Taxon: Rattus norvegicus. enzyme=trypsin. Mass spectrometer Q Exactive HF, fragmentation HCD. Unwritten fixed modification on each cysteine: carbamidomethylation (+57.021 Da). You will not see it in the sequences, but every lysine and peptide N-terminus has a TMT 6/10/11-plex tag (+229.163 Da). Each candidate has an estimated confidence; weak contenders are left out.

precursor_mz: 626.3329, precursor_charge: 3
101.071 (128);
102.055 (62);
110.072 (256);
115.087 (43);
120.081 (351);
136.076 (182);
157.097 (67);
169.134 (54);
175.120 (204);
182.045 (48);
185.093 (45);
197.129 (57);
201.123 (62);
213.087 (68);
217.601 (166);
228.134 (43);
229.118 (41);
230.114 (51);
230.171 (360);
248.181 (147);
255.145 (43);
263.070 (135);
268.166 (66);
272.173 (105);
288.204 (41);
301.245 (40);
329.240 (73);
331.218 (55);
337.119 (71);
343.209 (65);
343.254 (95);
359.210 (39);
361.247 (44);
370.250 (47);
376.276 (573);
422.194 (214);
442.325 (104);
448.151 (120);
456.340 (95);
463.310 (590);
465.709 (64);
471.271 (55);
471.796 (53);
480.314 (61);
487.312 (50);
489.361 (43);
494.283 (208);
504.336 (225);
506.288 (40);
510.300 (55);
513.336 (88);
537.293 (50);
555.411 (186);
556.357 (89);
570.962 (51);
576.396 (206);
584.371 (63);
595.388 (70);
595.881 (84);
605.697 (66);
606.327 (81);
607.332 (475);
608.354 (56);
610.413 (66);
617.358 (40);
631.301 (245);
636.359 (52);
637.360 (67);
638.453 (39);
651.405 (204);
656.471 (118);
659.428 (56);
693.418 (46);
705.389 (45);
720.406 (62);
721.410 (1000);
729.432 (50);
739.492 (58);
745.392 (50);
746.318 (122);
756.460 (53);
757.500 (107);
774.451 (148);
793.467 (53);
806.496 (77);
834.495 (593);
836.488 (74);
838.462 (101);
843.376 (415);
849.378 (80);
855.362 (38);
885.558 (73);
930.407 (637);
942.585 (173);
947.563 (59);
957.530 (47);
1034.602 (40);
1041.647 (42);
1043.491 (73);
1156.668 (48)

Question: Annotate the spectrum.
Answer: 175.120: y1 +R, 272.173: y2 +P, 343.209: y3 +A, 471.271: y4 +Q, 631.301: y5 +C, 746.318: y6 +D, 843.376: y7 +P, 422.194: y7^2, 930.407: y8 +S, 465.709: y8^2, 1043.491: y9 +I, 331.218: b1 +T, 494.283: b2 +Y, 721.410: b4 +LN, 834.495: b5 +L, 947.563: b6 +I, 1034.602: b7 +S, 255.145: y2-NH3, 693.418: a4, 806.496: a5, 101.071: immonium Q, 136.076: immonium Y, 230.171: tag ion

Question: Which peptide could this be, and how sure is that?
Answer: TYLNLISPDCQAPR, probability 99%

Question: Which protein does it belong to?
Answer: Transcobalamin-2 (Tcn2, Q9R0D6), residues 301 to 314.

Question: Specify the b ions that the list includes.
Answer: b1, b2, b4, b5, b6 and b7.

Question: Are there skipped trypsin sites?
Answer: Zero.